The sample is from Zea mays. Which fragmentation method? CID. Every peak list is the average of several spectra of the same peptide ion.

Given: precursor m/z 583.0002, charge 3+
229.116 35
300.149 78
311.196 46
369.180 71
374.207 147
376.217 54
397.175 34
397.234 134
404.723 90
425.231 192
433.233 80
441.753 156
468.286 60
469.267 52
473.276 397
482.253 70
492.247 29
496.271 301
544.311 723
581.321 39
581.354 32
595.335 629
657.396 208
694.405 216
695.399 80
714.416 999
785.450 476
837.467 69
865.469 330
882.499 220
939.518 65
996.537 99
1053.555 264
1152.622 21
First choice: PVDLAVVGGGPAGLAVAQR
Match probability: 99%
Modified residues: none | Chemical formula: C77H131N23O23 | Matched intensity: 91% | Order not fixed by the main ion series: P1-L4, A17-R19
What each peak is: y7 at 714.42 | y5 at 544.31 | b6 at 595.34 | y8 at 785.45 | y4 at 473.28 | b10 at 865.47 | b5 at 496.27 | y12 at 1053.56 | y9 at 882.50 | b7 at 694.41 | y6 at 657.40 | b4 at 425.23 | y9 2+ at 441.75 | y3 at 374.21 | a4 at 397.23 | y11 at 996.54 | b7 iso1 at 695.40 | y9-NH3 2+ at 433.23 | DLA internal at 300.15 | a10 at 837.47 | y10 at 939.52 | DL internal at 229.12 | y13 at 1152.62